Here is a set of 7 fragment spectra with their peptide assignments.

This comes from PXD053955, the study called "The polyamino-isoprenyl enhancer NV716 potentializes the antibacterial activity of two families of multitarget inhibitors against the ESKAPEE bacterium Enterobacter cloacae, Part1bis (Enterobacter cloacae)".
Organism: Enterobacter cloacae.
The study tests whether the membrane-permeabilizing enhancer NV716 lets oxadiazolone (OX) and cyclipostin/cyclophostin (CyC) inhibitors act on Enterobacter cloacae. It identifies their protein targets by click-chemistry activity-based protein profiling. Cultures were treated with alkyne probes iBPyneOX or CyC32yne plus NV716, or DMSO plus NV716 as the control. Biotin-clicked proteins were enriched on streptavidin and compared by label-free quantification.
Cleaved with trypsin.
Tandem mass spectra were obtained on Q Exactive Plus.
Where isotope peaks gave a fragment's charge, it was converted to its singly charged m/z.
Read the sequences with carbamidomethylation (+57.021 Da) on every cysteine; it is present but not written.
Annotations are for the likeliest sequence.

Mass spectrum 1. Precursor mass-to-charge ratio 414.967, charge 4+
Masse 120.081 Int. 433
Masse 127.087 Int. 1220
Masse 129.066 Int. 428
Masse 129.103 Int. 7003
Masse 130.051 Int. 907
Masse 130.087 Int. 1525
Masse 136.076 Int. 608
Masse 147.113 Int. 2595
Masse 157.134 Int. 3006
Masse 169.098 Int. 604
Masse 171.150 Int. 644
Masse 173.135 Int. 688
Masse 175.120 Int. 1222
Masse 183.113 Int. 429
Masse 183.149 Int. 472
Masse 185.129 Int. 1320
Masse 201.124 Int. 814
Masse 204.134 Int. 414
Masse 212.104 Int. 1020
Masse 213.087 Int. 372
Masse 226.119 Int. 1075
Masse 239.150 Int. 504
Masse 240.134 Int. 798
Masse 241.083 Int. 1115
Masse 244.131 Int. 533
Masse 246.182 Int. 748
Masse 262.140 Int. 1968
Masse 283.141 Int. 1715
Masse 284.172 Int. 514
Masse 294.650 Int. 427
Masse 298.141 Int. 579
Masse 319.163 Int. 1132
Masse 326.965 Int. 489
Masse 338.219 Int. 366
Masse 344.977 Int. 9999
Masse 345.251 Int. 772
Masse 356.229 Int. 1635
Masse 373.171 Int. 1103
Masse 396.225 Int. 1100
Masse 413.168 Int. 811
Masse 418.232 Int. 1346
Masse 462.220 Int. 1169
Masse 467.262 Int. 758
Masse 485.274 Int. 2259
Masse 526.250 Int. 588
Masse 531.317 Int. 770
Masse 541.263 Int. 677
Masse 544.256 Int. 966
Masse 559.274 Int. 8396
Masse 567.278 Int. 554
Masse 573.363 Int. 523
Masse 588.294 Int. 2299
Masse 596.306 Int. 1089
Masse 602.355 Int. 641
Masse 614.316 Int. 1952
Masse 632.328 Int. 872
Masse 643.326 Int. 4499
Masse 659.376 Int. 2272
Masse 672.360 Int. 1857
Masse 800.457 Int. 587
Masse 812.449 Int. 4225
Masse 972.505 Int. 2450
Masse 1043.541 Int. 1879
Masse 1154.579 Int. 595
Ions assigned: 120.081 b2-18^2, 129.103 y1-18, 130.087 y1-17, 147.113 y1, 239.150 b2-18, 240.134 b2-17, 244.131 y2-18, 262.140 y2, 298.141 int PAE, 338.219 b3-18, 356.229 b3, 373.171 y3-18, 413.168 int PAED, 462.220 y4, 467.262 b4-18, 485.274 b4, 541.263 y5-18, 559.274 y5, 596.306 b5-18, 614.316 b5, 672.360 y6, 800.457 y7, 972.505 y9, 1043.541 y10, 1154.579 y11-18
Plausible peptides:
- KQVEEAGDKLPAEDK, very high
Cleavages seen: 10 of 14 | Neutral mass: 1655.839 Da | Order not fixed by the main ion series: K1-V3, G7-D8, A12-E13

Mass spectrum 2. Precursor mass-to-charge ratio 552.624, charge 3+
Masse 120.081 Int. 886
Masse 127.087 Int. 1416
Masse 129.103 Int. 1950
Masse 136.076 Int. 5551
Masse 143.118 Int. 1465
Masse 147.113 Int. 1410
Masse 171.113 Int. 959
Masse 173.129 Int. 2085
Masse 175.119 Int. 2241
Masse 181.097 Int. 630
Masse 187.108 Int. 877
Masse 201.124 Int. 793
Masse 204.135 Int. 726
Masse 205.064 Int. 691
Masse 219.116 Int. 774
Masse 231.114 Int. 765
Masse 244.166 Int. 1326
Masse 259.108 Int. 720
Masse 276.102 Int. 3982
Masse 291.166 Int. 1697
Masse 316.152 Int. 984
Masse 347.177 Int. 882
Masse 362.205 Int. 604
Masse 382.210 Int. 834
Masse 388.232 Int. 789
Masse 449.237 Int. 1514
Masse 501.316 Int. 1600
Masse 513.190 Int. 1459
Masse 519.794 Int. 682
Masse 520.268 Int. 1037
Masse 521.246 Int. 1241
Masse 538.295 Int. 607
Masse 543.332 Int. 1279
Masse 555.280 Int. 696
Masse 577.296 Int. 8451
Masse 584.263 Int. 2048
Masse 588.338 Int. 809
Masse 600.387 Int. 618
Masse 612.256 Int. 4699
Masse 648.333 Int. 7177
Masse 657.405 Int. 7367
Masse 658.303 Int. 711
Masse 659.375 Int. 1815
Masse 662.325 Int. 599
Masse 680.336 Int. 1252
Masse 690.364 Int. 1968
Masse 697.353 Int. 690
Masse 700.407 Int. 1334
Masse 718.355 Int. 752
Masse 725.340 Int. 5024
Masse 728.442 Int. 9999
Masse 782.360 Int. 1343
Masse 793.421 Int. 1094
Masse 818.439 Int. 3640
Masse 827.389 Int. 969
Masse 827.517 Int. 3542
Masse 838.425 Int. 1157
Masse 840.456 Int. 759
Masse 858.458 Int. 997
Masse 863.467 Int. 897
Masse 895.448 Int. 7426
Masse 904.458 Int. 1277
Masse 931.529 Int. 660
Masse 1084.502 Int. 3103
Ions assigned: 129.103 y1-18, 147.113 y1, 187.108 y2-17, 204.135 y2, 291.166 y3, 362.205 y4, 449.237 y5, 513.190 b4, 520.268 y6, 577.296 y7, 584.263 a5, 612.256 b5, 648.333 y8, 718.355 b15-17^2, 725.340 b6, 818.439 y10, 838.425 b7, 895.448 b8, 931.529 y11
Plausible peptides:
- SHQCVIIGIAGASASGK, very high
Cleavages seen: 13 of 16 | Neutral mass: 1654.850 Da | Order not fixed by the main ion series: S1-C4

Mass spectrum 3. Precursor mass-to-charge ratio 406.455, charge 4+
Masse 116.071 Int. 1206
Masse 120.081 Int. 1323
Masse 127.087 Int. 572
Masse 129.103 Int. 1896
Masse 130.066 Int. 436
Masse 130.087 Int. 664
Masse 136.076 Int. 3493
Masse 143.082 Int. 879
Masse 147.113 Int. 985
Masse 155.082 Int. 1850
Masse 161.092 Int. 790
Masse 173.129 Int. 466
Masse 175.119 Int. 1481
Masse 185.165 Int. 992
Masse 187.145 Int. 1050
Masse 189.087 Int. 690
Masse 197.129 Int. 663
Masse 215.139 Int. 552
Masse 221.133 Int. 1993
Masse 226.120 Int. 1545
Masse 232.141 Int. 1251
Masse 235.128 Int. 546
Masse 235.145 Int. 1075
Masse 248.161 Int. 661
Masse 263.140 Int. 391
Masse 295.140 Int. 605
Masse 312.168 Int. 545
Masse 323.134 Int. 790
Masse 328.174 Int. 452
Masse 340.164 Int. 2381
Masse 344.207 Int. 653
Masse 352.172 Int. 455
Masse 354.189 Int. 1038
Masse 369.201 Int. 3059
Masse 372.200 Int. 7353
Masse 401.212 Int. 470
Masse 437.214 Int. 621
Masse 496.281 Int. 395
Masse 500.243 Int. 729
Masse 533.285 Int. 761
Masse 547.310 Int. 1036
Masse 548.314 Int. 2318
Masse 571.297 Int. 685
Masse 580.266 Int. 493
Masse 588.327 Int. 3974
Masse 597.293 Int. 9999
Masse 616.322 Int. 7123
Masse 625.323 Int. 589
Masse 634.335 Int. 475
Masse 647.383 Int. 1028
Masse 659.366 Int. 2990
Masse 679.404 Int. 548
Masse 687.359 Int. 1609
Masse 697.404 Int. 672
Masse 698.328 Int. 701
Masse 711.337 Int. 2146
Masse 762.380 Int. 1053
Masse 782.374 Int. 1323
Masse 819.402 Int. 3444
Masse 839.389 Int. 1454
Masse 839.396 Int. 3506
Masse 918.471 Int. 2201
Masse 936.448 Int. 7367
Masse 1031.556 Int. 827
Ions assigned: 120.081 immonium F, 127.087 int PG-28, 155.082 int PG, 175.119 y1, 226.120 int APG, 232.141 y2, 235.128 b5^2, 340.164 int PGAN, 344.207 a4, 352.172 y3-17, 354.189 b4-18, 369.201 y3, 372.200 b4, 437.214 int PGANP, 500.243 y4, 580.266 y5-17, 588.327 a6, 597.293 y5, 616.322 b6, 659.366 a7, 687.359 b7, 711.337 y6, 782.374 y7, 839.396 y8, 936.448 y9
Plausible peptides:
- RGGTPFAPGANPMHGR, very high
Cleavages seen: 12 of 15 | Neutral mass: 1621.791 Da | Order not fixed by the main ion series: R1-T4

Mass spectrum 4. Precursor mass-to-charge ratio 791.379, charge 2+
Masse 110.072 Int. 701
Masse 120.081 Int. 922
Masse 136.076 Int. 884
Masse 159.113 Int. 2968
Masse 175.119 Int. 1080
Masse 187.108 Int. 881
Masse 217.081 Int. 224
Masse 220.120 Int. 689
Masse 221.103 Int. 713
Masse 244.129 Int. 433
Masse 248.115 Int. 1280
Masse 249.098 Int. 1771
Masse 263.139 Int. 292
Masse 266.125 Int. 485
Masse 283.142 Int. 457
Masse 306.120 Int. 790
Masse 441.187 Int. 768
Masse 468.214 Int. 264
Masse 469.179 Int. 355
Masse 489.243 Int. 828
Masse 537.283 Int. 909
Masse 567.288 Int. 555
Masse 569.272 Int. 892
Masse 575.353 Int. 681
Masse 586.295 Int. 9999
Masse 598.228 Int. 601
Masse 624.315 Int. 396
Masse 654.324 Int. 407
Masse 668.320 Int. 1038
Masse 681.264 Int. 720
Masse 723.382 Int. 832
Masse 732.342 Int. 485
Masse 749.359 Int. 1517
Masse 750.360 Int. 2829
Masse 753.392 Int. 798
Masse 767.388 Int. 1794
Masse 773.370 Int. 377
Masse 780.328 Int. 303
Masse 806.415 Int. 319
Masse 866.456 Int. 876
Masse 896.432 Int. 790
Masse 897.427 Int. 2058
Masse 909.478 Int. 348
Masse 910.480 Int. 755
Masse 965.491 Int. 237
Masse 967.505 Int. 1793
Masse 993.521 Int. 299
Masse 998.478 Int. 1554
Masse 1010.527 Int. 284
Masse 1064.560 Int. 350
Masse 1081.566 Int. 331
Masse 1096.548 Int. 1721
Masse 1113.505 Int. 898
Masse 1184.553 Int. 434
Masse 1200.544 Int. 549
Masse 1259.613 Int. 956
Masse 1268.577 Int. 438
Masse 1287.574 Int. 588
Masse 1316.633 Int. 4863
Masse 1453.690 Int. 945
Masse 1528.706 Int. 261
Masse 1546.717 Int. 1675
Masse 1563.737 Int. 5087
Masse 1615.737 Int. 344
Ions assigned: 110.072 immonium H, 120.081 immonium F, 136.076 immonium Y, 175.119 y1, 248.115 b2-18, 249.098 b2-17, 266.125 b2, 306.120 b3-17, 469.179 b4-17, 537.283 y5, 598.228 b5-17, 668.320 y6, 750.360 y7-17, 767.388 y7, 866.456 y8, 896.432 b8-18, 967.505 y9, 1096.548 y10, 1259.613 y11, 1316.633 y12, 1453.690 y13
Plausible peptides:
- QHGYETVVMGASFR, very high
Cleavages seen: 10 of 13 | Neutral mass: 1580.743 Da | Order not fixed by the main ion series: G10-F13

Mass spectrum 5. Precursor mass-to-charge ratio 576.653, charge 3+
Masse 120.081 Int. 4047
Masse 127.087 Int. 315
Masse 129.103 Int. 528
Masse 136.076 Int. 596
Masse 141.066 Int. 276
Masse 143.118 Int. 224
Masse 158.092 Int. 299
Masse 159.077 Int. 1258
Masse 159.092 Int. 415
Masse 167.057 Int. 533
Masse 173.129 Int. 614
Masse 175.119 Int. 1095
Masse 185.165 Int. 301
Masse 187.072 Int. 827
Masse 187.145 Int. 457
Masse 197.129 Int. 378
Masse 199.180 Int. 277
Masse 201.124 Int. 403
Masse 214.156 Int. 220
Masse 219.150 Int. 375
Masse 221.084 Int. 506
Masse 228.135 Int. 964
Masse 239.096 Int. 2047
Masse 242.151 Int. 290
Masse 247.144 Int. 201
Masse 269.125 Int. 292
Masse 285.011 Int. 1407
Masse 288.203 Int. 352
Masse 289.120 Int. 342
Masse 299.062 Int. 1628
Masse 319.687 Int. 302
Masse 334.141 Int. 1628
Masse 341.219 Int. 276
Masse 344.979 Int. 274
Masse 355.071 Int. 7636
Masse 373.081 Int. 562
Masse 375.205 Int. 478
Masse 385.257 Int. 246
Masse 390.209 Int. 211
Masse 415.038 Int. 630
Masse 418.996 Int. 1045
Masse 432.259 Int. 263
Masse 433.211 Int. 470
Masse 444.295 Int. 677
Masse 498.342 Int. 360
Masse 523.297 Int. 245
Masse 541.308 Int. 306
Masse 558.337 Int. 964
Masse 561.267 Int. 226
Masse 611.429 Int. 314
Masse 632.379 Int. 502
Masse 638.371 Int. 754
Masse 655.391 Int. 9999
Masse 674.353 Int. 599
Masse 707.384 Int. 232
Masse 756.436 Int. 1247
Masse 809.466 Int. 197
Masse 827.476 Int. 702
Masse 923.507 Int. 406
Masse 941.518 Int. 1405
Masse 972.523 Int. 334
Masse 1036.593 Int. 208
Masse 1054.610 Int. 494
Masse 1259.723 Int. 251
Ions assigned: 120.081 immonium F, 158.092 y1-17, 159.077 a2, 175.119 y1, 187.072 b2, 214.156 int QL-28, 219.150 int FV-28, 228.135 int VQ, 242.151 int QL, 247.144 int FV, 269.125 int PNG, 288.203 y2, 319.687 y6-17^2, 334.141 b3, 341.219 int VQL, 375.205 int FVQ, 433.211 b4, 444.295 y4, 541.308 y5-17, 558.337 y5, 561.267 b5, 655.391 y6, 674.353 b6, 756.436 y7, 809.466 y8-18, 827.476 y8, 923.507 y9-18, 941.518 y9, 972.523 b9, 1036.593 y10-18, 1054.610 y10
Plausible peptides:
- DAFVQLLNATPNGVIR, very high
Cleavages seen: 13 of 15 | Neutral mass: 1726.937 Da | Order not fixed by the main ion series: D1-A2, G13-V14

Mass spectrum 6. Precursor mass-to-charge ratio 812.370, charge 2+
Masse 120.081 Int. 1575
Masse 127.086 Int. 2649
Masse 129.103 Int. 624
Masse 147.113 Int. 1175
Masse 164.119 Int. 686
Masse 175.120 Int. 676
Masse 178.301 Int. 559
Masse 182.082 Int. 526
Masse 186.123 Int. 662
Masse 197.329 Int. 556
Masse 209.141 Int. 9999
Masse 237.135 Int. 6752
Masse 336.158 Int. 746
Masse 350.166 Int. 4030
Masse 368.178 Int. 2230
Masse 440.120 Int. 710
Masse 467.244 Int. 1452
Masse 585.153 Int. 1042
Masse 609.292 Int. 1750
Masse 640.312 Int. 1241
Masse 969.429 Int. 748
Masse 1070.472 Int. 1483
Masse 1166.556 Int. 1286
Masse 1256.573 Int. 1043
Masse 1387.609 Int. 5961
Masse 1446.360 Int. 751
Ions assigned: 120.081 immonium F, 129.103 y1-18, 147.113 y1, 209.141 a2, 237.135 b2, 350.166 b3-18, 368.178 b3, 467.244 b4, 609.292 y5, 969.429 y9, 1070.472 y10, 1256.573 y12, 1387.609 y13
Plausible peptides:
- HVMVSTGTSDADFEK, very high
Cleavages seen: 7 of 14 | Neutral mass: 1622.725 Da | Order not fixed by the main ion series: H1-V2, G7-D10, A11-E14

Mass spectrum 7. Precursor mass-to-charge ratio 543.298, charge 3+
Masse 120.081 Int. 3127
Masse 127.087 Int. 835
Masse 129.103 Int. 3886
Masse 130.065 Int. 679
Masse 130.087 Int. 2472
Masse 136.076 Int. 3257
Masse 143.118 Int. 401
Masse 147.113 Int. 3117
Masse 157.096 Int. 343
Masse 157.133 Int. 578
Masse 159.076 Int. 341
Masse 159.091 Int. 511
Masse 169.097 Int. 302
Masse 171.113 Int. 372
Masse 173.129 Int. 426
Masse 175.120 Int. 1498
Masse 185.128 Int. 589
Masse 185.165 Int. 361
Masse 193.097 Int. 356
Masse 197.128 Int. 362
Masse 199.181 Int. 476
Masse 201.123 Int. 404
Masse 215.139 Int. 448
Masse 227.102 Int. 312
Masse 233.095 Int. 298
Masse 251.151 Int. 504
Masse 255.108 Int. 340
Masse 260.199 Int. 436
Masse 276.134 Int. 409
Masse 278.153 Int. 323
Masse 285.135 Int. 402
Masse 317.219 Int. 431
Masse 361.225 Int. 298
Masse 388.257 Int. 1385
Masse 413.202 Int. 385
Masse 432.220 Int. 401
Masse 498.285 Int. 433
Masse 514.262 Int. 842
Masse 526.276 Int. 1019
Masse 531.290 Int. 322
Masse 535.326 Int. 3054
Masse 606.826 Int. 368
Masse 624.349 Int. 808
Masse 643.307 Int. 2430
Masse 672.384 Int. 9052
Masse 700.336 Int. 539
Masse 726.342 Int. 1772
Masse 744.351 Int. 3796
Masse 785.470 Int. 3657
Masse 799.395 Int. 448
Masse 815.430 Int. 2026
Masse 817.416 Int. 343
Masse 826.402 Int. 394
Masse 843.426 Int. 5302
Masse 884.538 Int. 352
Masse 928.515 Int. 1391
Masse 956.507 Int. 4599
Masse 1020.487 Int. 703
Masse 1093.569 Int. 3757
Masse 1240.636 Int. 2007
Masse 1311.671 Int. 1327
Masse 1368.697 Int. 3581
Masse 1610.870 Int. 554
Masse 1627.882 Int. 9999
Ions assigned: 120.081 immonium F, 129.103 y1-18, 130.087 y1-17, 143.118 int GL-28, 147.113 y1, 171.113 int GL, 173.129 int TV-28, 201.123 int TV, 251.151 int IH, 255.108 b2-17, 260.199 y2, 276.134 int FAG, 285.135 int HF, 317.219 y3, 388.257 y4, 514.262 b4, 535.326 y5, 643.307 b5, 672.384 y6, 726.342 b6-18, 744.351 b6, 785.470 y7, 815.430 a7, 826.402 b7-17, 843.426 b7, 884.538 y8, 928.515 a8, 956.507 b8, 1093.569 b9, 1240.636 b10, 1311.671 b11, 1368.697 b12, 1627.882 prec
Plausible peptides:
- DREIETVIHFAGLK, very high
Cleavages seen: 10 of 13 | Neutral mass: 1626.872 Da | Order not fixed by the main ion series: D1-I4